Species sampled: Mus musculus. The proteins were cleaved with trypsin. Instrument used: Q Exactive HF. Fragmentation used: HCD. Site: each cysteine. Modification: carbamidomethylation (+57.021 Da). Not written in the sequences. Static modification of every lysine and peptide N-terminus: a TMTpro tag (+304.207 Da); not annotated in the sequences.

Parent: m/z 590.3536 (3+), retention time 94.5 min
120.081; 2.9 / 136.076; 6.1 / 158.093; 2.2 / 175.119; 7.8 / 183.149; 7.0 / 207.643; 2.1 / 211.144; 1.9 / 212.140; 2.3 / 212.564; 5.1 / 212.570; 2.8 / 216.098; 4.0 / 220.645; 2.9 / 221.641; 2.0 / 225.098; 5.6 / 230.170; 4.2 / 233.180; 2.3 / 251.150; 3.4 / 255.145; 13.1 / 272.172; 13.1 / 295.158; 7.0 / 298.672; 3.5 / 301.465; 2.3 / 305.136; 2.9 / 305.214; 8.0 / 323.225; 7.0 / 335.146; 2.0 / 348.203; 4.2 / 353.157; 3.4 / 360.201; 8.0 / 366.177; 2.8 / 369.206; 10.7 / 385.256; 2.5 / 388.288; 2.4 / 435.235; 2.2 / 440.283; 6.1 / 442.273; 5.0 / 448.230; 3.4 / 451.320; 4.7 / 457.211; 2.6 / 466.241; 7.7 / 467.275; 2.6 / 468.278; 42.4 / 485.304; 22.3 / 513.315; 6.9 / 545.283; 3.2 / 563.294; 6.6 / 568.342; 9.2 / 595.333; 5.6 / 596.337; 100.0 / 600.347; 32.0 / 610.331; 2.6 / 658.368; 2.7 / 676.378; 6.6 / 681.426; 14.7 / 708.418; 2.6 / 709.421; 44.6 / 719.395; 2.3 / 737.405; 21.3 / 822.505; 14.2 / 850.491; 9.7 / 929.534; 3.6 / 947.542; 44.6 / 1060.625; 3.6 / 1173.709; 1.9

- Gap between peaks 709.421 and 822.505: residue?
  Subtraction gives 113.084, which matches the residue mass of leucine or isoleucine (L/I) (113.084).

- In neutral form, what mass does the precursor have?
  1768.039 Da, where the mass equals 3 times (m/z − 1.00728).

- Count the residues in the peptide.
  A total of 12 residues.

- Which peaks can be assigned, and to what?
  y1+ +R = 175.119, y2+ +P = 272.172, y3+ +I = 385.256, y4+ +Q = 513.315, y5+ +S = 600.347, y6+ +H = 737.405, y6++ = 369.206, y7+ +L = 850.491, y8+ +P = 947.542, y9+ +L = 1060.625, y10+ +I = 1173.709, b1+ +Y = 468.278, b2+ +Q = 596.337, b3+ +I = 709.421, b4+ +L = 822.505, y1-NH3+ = 158.093, y2-NH3+ = 255.145, y6-H2O+ = 719.395, y6-H2O++ = 360.201, y8-H2O+ = 929.534, a1+ = 440.283, a2+ = 568.342, a3+ = 681.426, internal LP-CO = 183.149, internal LP = 211.144, internal SQ = 216.098, internal HS = 225.098, internal LH = 251.150, internal HSQ-H2O = 335.146, internal PLH = 348.203, internal HSQ = 353.157, internal PLHS = 435.235, internal LHSQ = 466.241, internal PLHSQ = 563.294, internal PLHSQI = 676.378, Y immonium = 136.076, tag ion = 305.214

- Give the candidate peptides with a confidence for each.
  YQILPLHSQIPR
How sure: confident
Other contenders: -

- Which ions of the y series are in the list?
  y1, y2, y3, y4, y5, y6, y7, y8, y9 and y10.

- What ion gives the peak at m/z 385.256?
  mz=385.256; ion=y3+; description=the last 3 residues (IPR), charge 1+